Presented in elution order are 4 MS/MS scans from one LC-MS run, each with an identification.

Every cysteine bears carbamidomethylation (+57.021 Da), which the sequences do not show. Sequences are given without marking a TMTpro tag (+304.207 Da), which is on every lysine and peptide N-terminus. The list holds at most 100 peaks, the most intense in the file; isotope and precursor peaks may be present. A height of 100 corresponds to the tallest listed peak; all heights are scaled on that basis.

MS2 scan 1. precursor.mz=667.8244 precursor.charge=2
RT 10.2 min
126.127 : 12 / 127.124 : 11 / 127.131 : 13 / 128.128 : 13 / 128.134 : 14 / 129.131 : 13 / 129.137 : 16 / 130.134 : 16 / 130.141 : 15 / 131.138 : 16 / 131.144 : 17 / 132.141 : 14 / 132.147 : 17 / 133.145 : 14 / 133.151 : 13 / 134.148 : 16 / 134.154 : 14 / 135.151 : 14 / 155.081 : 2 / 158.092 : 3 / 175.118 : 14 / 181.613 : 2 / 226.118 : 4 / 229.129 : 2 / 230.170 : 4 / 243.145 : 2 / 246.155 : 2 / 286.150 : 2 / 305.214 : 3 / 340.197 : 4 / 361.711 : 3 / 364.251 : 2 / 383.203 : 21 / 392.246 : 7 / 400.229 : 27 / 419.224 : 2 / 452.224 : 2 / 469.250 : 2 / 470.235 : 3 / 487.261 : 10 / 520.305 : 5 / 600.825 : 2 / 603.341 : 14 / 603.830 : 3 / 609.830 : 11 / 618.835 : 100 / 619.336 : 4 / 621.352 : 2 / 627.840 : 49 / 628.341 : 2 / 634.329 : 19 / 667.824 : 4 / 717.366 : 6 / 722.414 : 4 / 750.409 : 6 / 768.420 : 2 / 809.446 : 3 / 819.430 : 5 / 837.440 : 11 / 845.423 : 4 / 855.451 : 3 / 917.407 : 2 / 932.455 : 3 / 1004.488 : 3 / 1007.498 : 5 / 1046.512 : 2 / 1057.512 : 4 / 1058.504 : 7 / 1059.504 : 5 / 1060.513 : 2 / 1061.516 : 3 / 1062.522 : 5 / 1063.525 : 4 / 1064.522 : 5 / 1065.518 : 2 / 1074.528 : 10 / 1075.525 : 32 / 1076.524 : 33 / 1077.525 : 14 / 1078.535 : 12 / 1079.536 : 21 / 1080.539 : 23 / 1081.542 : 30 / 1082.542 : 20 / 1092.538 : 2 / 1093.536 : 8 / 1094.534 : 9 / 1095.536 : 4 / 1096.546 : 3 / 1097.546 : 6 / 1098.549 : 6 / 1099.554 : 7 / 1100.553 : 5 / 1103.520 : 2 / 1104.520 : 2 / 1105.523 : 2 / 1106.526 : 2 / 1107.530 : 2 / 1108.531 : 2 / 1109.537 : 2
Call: SQT(+79.97)FSPGAR (confidence 98%)
Precursor neutral mass: 1333.634 Da
Annotation:
- parent-H3PO4++, 618.84
- y4+, 400.23
- y4-NH3+, 383.20
- y6+, 634.33
- tag reporter, 131.14
- tag reporter, 132.15
- tag reporter, 134.15
- tag reporter, 130.13
- tag reporter, 129.14
- tag reporter, 131.14
- tag reporter, 130.14
- tag reporter, 134.15
- tag reporter, 133.15
- y1+, 175.12
- tag reporter, 132.14
- tag reporter, 135.15
- b3-H3PO4+, 603.34
- tag reporter, 128.13
- tag reporter, 129.13
- tag reporter, 133.15
- tag reporter, 127.13
- tag reporter, 128.13
- tag reporter, 126.13
- tag reporter, 127.12
- b5-H3PO4+, 837.44
- y5+, 487.26
- b1+, 392.25
- y7-H3PO4+, 717.37
- b4-H3PO4+, 750.41
- b2+, 520.31
- parent-H3PO4++ 13C, 619.34
- y8-H3PO4+, 845.42
- internal PGA, 226.12
- parent++, 667.82
- intact tag, 305.21
- y5-NH3+, 470.24
- y1-NH3+, 158.09
- y5-H2O+, 469.25
- internal PG, 155.08
- y3-NH3+, 286.15
- y2+, 246.16
- b5-H2O+, 917.41
- y2-NH3+, 229.13
- a1+, 364.25

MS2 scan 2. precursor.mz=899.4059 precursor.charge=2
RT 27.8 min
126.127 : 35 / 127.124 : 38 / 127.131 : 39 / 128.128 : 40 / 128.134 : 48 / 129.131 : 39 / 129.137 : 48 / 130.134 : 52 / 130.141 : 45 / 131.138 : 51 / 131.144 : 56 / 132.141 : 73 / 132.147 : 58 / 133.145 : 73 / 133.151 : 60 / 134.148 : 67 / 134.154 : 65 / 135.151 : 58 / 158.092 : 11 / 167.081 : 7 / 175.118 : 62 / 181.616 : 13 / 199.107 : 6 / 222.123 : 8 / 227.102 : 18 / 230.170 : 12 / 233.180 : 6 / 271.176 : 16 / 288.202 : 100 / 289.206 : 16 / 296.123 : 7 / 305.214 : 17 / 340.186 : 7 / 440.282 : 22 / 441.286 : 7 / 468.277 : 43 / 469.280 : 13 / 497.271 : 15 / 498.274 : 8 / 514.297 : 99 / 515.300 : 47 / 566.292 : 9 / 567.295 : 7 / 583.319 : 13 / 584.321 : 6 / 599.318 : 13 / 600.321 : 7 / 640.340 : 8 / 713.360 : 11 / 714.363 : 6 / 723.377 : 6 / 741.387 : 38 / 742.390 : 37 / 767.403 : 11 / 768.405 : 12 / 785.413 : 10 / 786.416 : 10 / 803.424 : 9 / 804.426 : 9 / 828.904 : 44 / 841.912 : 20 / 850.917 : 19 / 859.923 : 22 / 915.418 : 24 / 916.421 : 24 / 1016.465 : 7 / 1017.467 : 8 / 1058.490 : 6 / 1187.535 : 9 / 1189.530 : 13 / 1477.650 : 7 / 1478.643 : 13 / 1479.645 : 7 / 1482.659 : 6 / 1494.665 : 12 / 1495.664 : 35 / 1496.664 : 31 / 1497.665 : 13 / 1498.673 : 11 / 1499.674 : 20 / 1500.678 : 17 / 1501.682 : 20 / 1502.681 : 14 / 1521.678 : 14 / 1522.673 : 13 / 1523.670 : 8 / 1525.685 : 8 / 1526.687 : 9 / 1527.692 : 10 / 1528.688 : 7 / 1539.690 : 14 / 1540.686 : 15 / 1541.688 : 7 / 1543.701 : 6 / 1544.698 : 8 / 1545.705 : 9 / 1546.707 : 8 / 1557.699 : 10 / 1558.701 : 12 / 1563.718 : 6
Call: YMNSDTTS(+79.97)PELR (confidence 98%)
Precursor neutral mass: 1796.797 Da
Annotation:
- y2+, 288.20
- y4+, 514.30
- tag reporter, 132.14
- tag reporter, 133.15
- tag reporter, 134.15
- tag reporter, 134.15
- y1+, 175.12
- tag reporter, 133.15
- tag reporter, 135.15
- tag reporter, 132.15
- tag reporter, 131.14
- tag reporter, 130.13
- tag reporter, 131.14
- tag reporter, 128.13
- tag reporter, 129.14
- y4+ 13C, 515.30
- tag reporter, 130.14
- b1+, 468.28
- tag reporter, 128.13
- tag reporter, 127.13
- tag reporter, 129.13
- tag reporter, 127.12
- tag reporter, 126.13
- b5+, 915.42
- b5+ 13C, 916.42
- a1+, 440.28
- intact tag, 305.21
- y2+ 13C, 289.21
- y2-NH3+, 271.18
- y4-NH3+, 497.27
- b1+ 13C, 469.28
- b2+, 599.32
- y5-H3PO4+, 583.32
- b3+, 713.36
- y1-NH3+, 158.09
- y7-H3PO4+ 13C, 786.42
- y7-H3PO4+, 785.41
- y4-NH3+ 13C, 498.27
- b6+ 13C, 1017.47
- a1+ 13C, 441.29
- internal PEL, 340.19
- b6+, 1016.47
- b2+ 13C, 600.32
- b3+ 13C, 714.36
- y5-H3PO4+ 13C, 584.32

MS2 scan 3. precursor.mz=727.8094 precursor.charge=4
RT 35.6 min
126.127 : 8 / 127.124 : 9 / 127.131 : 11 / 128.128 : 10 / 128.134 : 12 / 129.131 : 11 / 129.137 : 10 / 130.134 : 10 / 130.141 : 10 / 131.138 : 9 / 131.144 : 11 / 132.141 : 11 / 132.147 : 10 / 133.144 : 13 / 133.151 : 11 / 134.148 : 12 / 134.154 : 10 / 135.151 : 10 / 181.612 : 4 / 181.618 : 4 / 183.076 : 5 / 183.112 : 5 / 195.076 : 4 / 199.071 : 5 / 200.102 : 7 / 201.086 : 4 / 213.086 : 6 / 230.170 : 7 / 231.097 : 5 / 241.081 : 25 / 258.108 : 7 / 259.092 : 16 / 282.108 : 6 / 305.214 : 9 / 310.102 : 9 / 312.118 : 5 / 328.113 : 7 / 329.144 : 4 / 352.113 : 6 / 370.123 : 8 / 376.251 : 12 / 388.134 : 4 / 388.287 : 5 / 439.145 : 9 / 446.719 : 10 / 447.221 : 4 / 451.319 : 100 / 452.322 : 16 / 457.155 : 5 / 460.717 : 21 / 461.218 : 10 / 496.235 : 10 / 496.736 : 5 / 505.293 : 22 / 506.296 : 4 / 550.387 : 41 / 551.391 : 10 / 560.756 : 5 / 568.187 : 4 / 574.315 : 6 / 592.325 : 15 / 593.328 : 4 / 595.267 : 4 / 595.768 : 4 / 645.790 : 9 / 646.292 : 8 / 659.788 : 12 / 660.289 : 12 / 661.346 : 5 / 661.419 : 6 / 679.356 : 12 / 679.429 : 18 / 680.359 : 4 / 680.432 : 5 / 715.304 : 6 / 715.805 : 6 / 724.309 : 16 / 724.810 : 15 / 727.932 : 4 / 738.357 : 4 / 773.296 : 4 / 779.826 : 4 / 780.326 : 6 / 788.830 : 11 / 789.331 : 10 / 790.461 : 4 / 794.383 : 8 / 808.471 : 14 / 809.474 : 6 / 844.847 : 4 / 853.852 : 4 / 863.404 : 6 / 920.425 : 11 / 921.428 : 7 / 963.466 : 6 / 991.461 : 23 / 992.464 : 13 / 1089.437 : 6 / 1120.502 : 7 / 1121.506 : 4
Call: AESSDS(+79.97)GAES(+79.97)EEEEAQEEVK (confidence 98%)
Precursor neutral mass: 2907.208 Da
Annotation:
- y1+, 451.32
- y2+, 550.39
- internal EE-H2O, 241.08
- b8-H3PO4+, 991.46
- b2+, 505.29
- y3+, 679.43
- internal EE, 259.09
- y1+ 13C, 452.32
- b3+, 592.33
- y4+, 808.47
- b8-H3PO4+ 13C, 992.46
- tag reporter, 133.14
- tag reporter, 134.15
- tag reporter, 128.13
- b4+, 679.36
- b1+, 376.25
- b7-H3PO4+, 920.43
- tag reporter, 127.13
- tag reporter, 131.14
- tag reporter, 129.13
- tag reporter, 132.14
- tag reporter, 133.15
- tag reporter, 132.15
- tag reporter, 134.15
- tag reporter, 130.13
- tag reporter, 135.15
- y2+ 13C, 551.39
- tag reporter, 128.13
- tag reporter, 130.14
- tag reporter, 129.14
- tag reporter, 127.12
- intact tag, 305.21
- tag reporter, 131.14
- tag reporter, 126.13
- internal EEE-H2O, 370.12
- b5+, 794.38
- internal QE, 258.11
- internal AQ, 200.10
- b9-H3PO4+, 1120.50
- b7-H3PO4+ 13C, 921.43
- b3-H2O+, 574.32
- b6-H3PO4+, 863.40
- b8+, 1089.44
- y4+ 13C, 809.47
- y3-H2O+, 661.42
- y3+ 13C, 680.43
- b4-H2O+, 661.35
- internal EE-CO, 231.10
- internal AE-H2O, 183.08
- b3+ 13C, 593.33
- b9-H3PO4+ 13C, 1121.51
- y4-H2O+, 790.46
- b2+ 13C, 506.30
- b4+ 13C, 680.36
- internal AE, 201.09
- internal EAQ, 329.14
- internal EEE, 388.13

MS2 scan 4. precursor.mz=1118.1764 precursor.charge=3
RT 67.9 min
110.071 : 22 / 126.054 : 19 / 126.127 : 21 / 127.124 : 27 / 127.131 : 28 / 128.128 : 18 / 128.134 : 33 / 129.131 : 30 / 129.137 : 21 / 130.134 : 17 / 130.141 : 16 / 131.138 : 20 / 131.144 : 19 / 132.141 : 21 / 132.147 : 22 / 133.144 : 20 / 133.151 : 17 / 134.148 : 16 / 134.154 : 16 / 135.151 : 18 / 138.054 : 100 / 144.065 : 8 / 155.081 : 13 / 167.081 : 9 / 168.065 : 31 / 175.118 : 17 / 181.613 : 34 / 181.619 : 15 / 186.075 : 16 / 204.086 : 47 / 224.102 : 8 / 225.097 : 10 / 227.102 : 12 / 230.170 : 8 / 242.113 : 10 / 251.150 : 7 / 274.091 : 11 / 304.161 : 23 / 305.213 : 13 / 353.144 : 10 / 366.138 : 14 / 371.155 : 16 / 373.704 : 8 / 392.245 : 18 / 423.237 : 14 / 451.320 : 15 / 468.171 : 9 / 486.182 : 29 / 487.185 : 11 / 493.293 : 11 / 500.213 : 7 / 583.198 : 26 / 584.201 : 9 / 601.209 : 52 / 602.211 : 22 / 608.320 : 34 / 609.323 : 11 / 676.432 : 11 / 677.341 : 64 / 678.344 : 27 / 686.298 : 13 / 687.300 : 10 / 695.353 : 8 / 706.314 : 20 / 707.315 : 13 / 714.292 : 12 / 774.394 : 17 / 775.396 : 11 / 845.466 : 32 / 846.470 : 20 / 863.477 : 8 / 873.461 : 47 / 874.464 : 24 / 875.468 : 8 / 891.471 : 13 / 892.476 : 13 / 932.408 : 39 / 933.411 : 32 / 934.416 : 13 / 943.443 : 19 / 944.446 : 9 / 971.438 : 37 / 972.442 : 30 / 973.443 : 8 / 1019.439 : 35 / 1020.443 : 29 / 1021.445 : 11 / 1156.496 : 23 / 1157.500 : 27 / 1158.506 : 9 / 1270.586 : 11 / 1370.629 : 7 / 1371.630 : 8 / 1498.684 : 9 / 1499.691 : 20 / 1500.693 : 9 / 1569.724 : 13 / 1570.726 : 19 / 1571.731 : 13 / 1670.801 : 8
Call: STDS(+79.97)PVPGSEDDLVAGATLHSPEWSEER (confidence 99%)
Precursor neutral mass: 3351.507 Da
Annotation:
- b4-H3PO4+, 677.34
- internal PGSEDD, 601.21
- b6-H3PO4+, 873.46
- y7+, 932.41
- b6+, 971.44
- y8+, 1019.44
- b3+, 608.32
- tag reporter, 128.13
- y7+ 13C, 933.41
- tag reporter, 129.13
- b6+ 13C, 972.44
- y8+ 13C, 1020.44
- internal PGSED, 486.18
- tag reporter, 127.13
- tag reporter, 127.12
- b4-H3PO4+ 13C, 678.34
- y9+ 13C, 1157.50
- b6-H3PO4+ 13C, 874.46
- y2+, 304.16
- y9+, 1156.50
- immonium H, 110.07
- internal PGSEDD 13C, 602.21
- tag reporter, 132.15
- tag reporter, 129.14
- tag reporter, 132.14
- tag reporter, 126.13
- tag reporter, 133.14
- y5+, 706.31
- tag reporter, 131.14
- y14+ 13C, 1570.73
- tag reporter, 131.14
- a6+, 943.44
- tag reporter, 128.13
- b1+, 392.25
- tag reporter, 135.15
- tag reporter, 130.13
- y1+, 175.12
- b5-H3PO4+, 774.39
- tag reporter, 133.15
- tag reporter, 130.14
- internal PGSE, 371.16
- tag reporter, 134.15
- tag reporter, 134.15
- internal ATLH, 423.24
- intact tag, 305.21
- y7+ 13C2, 934.42
- y14+, 1569.72
- y5+ 13C, 707.32
- y14+ 13C2, 1571.73
- b2+, 493.29
- y8+ 13C2, 1021.45
- b5-H3PO4+ 13C, 775.40
- internal PGSED 13C, 487.19
- b3+ 13C, 609.32
- internal PGS, 242.11
- a6+ 13C, 944.45
- y9+ 13C2, 1158.51
- y13+, 1498.68
- y11+ 13C, 1371.63
- b6+ 13C2, 973.44
- b6-H3PO4+ 13C2, 875.47
- internal PGS-H2O, 224.10
- y11+, 1370.63
- internal SPEW, 500.21

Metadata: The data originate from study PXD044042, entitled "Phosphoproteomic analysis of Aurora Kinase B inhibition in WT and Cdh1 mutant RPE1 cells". Sampled organism(s): Homo sapiens. Recorded for this sample: strain: RPE1; material: cells; tmt mix: wild type and Cdh1 mutant, barasertib and untreated. Enzyme: trypsin. Fragmentation by HCD; spectra measured on Orbitrap Eclipse.